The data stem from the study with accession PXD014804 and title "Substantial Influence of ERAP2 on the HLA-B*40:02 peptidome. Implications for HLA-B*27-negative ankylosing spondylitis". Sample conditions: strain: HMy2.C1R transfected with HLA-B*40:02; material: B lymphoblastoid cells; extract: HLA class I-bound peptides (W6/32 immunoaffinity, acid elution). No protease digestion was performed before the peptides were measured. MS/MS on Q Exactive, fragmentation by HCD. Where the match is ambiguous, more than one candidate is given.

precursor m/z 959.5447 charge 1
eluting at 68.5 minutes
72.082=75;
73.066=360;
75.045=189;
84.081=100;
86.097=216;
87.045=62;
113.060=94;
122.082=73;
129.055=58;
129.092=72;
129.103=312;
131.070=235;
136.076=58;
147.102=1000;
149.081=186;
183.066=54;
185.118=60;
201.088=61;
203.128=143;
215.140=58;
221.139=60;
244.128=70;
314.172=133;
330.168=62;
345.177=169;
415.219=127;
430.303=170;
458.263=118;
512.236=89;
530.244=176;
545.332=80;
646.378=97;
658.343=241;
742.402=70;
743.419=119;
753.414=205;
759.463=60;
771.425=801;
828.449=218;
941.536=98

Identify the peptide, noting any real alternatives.
AEITDKLGL
Probability correct: 99%
Competing matches: -

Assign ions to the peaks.
84.081 immonium K-NH3 | 86.097 immonium L/I | 201.088 b_2+ | 215.140 int IT | 244.128 int DK | 314.172 b_3+ | 330.168 int ITD | 345.177 int TDK | 415.219 b_4+ | 430.303 y_4+ | 458.263 int ITDK | 512.236 b_5-H2O+ | 530.244 b_5+ | 545.332 y_5+ | 646.378 y_6+ | 658.343 b_6+ | 753.414 b_7-H2O+ | 759.463 y_7+ | 771.425 b_7+ | 828.449 b_8+ | 941.536 p-H2O+

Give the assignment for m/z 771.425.
The peak at m/z 771.425 is assigned to b_7+, which represents the first 7 residues (AEITDKL), charge 1+.

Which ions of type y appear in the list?
y4, y5, y6 and y7.

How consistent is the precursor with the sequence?
Computed m/z 959.5408, giving +4.1 ppm error.

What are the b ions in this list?
b2, b3, b4, b5, b6, b7 and b8.